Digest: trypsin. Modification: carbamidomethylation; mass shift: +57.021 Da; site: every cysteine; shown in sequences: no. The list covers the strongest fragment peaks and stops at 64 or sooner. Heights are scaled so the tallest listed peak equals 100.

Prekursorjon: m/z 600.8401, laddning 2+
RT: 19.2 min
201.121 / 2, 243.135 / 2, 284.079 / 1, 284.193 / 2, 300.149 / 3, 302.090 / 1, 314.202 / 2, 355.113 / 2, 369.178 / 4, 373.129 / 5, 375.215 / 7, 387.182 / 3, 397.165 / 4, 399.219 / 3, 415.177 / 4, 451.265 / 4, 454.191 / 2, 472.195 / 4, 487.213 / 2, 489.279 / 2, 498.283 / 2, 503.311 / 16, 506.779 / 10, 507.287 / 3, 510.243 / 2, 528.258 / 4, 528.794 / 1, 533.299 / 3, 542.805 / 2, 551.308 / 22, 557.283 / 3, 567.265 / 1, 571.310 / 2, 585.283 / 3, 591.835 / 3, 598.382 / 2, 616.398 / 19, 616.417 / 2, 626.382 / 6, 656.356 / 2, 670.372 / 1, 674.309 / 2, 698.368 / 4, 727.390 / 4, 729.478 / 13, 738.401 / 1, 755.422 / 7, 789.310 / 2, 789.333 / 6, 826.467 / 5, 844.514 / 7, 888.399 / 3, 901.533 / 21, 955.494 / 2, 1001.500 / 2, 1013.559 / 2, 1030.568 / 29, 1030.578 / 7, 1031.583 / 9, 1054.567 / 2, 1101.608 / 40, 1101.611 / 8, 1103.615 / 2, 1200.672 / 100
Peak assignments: 300.149: b3 | 375.215: y3 | 399.219: int GDII | 415.177: int EGDI | 451.265: y8 2+ | 454.191: b5-H2O | 472.195: b5 | 503.311: y4 | 506.779: y9-H2O 2+ | 507.287: y9-NH3 2+ | 542.805: y10-NH3 2+ | 551.308: y10 2+ | 567.265: b6-H2O | 585.283: b6 | 591.835: precursor-H2O 2+ | 598.382: y5-H2O | 616.398: y5 | 670.372: a7 | 698.368: b7 | 729.478: y6 | 826.467: b8 | 844.514: y7 | 901.533: y8 | 1013.559: y9-NH3 | 1030.578: y9 | 1031.583: y9 13C | 1054.567: b10 | 1101.611: y10 | 1200.672: precursor
Peptide: VAEGDIIKVEK
Probability correct: 99%
Calculated monoisotopic mass: 1199.6762 Da
Matched intensity: 64%
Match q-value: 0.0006
Order taken from the database: V9-E10